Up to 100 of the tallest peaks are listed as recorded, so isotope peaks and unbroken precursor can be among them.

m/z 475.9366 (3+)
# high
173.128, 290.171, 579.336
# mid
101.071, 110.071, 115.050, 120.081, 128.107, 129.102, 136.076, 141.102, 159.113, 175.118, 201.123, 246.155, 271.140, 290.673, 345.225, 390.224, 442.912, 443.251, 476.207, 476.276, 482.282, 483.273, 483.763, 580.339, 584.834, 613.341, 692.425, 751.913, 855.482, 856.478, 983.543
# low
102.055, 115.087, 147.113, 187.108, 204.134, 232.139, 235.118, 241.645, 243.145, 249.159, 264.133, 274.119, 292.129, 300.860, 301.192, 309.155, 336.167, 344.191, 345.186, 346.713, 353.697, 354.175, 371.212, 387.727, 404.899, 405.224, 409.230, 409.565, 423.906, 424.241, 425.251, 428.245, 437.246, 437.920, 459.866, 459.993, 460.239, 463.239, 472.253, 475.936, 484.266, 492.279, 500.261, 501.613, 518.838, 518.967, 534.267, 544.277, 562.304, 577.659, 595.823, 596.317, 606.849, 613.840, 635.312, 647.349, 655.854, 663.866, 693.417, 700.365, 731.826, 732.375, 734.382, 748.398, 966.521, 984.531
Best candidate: VTK(gg)QYLPHVAR, probability 99%
PTMs: a diglycine remnant of ubiquitin on K3
Elemental formula: C64H104N20O17
Theoretical neutral mass: 1424.7888 Da
Share of listed intensity explained: 64%
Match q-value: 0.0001
Protein: Surfeit locus protein 4 (Surf4, Q64310)
Residues: 20-30
Organism: Mus musculus
Residues the ladder does not order: none
Interpreted peaks: 101.071 = immonium Q, 110.071 = immonium H, 136.076 = immonium Y, 173.128 = a2, 175.118 = y1, 201.123 = b2, 235.118 = internal PH, 241.645 = y4²⁺, 246.155 = y2, 264.133 = internal QY-CO, 290.171 = y5²⁺, 290.673 = y5²⁺ isotope, 292.129 = internal QY, 344.191 = internal TK(gg), 345.225 = y3, 346.713 = y6²⁺, 405.224 = internal PHVA, 409.230 = y9³⁺, 409.565 = y9³⁺ isotope, 424.241 = b6²⁺, 425.251 = b3-H2O, 428.245 = y7²⁺, 442.912 = y10³⁺, 443.251 = y10³⁺ isotope, 472.253 = internal TK(gg)Q, 475.936 = precursor³⁺, 482.282 = y4, 483.763 = y8-NH3²⁺, 484.266 = y8-NH3²⁺ isotope, 492.279 = y8²⁺, 534.267 = internal K(gg)QY, 562.304 = y5-NH3, 579.336 = y5, 580.339 = y5 isotope, 613.341 = y9²⁺, 613.840 = y9²⁺ isotope, 635.312 = internal TK(gg)QY, 647.349 = internal K(gg)QYL, 663.866 = y10²⁺, 692.425 = y6, 734.382 = b5, 855.482 = y7, 856.478 = y7 isotope, 966.521 = y8-NH3, 983.543 = y8

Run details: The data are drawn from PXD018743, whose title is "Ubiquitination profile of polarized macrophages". Sample: Mus musculus. Cleaved with trypsin. Spectra were acquired by HCD fragmentation; the instrument was Q Exactive.